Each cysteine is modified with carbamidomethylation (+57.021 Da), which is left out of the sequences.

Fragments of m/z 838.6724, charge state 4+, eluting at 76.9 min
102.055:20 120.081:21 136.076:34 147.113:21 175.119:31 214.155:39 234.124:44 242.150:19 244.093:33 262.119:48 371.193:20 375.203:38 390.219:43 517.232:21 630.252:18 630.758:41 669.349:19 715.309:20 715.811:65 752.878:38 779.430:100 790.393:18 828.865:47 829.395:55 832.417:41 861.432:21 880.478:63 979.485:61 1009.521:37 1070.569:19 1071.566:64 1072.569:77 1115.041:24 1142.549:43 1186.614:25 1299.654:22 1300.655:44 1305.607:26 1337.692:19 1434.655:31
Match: ENISEYHLTAVIVDKDTGENLETPSSFTIK with an M+1 precursor
ID confidence: tentative
Not ruled out: none
Precursor neutral mass: 3350.660 Da (M+1 peak)
Assigned peaks: y1 (147.113) | y7 (779.430) | y7++ (390.219) | y8 (880.478) | y9 (1009.521) | b2 (244.093) | b20++ (1115.041) | a1 (102.055) | imm F (120.081) | imm Y (136.076)

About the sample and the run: Sample from Homo sapiens. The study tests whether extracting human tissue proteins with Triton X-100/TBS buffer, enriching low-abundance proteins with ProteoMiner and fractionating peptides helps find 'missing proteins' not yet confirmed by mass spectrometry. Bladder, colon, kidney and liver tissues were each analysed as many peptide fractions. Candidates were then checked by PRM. Digestion enzyme: trypsin. Fragmentation: HCD.